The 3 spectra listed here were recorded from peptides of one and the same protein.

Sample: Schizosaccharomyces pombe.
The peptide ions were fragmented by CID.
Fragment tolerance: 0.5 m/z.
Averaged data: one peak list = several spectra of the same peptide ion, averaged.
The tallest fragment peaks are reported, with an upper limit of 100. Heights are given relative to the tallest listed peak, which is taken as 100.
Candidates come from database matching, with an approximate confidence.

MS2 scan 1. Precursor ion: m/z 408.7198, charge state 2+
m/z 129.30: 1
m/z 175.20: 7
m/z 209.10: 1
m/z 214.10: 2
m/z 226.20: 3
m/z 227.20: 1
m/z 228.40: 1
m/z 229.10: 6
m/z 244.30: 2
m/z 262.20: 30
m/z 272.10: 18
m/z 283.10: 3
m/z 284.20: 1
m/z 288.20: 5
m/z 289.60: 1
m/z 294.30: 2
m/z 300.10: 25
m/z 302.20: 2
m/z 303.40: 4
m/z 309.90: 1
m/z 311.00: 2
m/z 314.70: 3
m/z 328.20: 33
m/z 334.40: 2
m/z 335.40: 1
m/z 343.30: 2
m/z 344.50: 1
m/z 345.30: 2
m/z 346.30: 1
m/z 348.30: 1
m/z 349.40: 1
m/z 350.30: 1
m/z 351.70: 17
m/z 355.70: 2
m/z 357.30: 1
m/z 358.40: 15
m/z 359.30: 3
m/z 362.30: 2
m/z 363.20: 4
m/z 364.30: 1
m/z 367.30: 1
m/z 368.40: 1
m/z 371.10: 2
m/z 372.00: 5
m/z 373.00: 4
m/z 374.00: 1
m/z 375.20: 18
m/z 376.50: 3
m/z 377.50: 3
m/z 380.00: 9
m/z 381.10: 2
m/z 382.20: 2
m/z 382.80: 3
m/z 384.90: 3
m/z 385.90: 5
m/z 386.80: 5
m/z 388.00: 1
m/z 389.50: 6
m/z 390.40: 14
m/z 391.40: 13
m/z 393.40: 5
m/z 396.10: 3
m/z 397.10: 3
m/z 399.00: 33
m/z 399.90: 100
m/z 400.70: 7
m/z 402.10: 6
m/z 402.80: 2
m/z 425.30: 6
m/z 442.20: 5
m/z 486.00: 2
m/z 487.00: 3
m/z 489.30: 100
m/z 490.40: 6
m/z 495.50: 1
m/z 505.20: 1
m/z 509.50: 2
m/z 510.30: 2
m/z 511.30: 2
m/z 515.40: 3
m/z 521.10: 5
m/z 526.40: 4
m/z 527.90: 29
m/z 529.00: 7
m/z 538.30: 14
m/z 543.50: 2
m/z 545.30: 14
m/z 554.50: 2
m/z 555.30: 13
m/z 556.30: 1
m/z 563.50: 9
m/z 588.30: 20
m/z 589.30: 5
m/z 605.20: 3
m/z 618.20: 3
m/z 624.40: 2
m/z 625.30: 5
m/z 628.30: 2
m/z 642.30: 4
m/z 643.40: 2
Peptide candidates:
- GGNVNLSR | confident
Identified fragments: y1 175.20; b3 229.10; y2 262.20; b4 328.20; y6++ 351.70; y3 375.20; precursor-H2O++ 399.90; b5 442.20; y4 489.30; y4 isotope 490.40; b6-NH3 538.30; b6 555.30; b6 isotope 556.30; y5 588.30; y5 isotope 589.30; b7-NH3 625.30; b7 642.30; b7 isotope 643.40

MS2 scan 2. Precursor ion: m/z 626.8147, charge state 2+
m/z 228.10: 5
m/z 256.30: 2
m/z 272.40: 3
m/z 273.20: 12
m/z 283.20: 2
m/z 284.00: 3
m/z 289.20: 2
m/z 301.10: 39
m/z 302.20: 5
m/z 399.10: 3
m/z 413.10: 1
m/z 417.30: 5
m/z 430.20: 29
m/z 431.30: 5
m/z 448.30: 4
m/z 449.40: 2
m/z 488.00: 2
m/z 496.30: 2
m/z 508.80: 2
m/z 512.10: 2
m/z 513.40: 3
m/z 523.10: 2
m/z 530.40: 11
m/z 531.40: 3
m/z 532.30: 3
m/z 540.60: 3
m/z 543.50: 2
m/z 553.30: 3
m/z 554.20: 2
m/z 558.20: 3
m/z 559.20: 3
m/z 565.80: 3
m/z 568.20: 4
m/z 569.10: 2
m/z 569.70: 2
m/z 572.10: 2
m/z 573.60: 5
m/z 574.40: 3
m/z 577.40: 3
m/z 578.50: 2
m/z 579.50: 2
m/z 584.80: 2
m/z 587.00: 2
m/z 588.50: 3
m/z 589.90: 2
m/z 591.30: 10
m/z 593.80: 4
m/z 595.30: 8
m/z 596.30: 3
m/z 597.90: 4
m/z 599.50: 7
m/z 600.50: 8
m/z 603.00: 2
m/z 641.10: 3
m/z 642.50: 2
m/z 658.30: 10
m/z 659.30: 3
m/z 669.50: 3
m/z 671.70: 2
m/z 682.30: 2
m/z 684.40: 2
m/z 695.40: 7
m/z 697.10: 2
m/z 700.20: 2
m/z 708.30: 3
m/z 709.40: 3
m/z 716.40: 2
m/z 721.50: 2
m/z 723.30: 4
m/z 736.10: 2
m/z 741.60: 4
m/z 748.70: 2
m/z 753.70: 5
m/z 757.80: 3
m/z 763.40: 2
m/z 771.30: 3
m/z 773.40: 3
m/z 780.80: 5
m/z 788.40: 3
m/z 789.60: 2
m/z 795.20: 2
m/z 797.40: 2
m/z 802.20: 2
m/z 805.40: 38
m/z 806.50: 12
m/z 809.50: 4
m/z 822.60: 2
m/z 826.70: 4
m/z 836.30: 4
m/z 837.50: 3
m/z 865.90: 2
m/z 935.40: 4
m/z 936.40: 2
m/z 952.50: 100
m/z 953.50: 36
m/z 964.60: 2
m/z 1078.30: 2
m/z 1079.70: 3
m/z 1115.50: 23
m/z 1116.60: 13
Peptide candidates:
- HYFFQLQNR | confident
Identified fragments: a2 273.20; b2-H2O 283.20; y2 289.20; b2 301.10; y3 417.30; b3-H2O 430.20; b3-H2O isotope 431.30; b3 448.30; y4 530.40; y4 isotope 531.40; b4 595.30; b4 isotope 596.30; y5 658.30; y5 isotope 659.30; b5 723.30; y6-NH3 788.40; y6-NH3 isotope 789.60; y6 805.40; y6 isotope 806.50; b6 836.30; y7 952.50; y7 isotope 953.50; b7 964.60; y8 1115.50; y8 isotope 1116.60

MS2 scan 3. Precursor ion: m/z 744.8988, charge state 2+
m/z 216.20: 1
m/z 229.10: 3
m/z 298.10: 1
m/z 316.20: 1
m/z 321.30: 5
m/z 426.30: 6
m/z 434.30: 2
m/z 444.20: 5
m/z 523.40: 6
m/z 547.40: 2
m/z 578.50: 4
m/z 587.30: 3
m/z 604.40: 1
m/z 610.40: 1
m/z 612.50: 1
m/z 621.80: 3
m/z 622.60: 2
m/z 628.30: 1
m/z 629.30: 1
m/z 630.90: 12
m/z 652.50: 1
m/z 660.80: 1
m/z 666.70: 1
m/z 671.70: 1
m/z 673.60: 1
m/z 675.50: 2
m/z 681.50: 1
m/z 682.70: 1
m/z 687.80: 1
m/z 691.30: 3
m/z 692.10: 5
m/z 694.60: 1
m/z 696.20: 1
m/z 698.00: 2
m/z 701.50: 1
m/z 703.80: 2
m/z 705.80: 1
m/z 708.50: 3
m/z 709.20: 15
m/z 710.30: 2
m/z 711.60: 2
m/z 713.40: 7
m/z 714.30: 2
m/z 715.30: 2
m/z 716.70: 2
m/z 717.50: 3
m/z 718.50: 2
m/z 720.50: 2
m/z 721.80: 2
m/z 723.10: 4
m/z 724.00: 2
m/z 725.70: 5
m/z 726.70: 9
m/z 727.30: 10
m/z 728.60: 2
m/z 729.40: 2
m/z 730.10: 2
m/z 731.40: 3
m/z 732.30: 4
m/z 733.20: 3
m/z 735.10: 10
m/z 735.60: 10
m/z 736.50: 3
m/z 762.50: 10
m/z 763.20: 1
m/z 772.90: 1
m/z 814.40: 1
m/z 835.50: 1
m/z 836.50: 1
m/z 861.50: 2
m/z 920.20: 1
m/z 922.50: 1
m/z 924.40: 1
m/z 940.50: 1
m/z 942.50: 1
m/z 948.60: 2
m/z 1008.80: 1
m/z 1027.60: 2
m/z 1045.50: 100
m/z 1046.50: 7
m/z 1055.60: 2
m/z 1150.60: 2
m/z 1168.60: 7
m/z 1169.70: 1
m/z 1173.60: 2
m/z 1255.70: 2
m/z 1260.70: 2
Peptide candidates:
- DISQPSVSQILSSK | confident
Identified fragments: b2 229.10; y3 321.30; b4-H2O 426.30; y4 434.30; b4 444.20; y11++ 587.30; y12-H2O++ 621.80; y12++ 630.90; y6 675.50; b7-H2O 709.20; b7 727.30; precursor-H2O++ 735.60; y7 762.50; y9 948.60; y10 1045.50; y10 isotope 1046.50; b10 1055.60; b11 1168.60; b11 isotope 1169.70; y12 1260.70

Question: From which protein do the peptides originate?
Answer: ARS-binding protein 1 (abp1, P49777).

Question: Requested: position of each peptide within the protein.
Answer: HYFFQLQNR (19-27), DISQPSVSQILSSK (44-57), GGNVNLSR (511-518).

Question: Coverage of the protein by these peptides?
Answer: The peptides cover 31 of the 522 residues, i.e. 6%.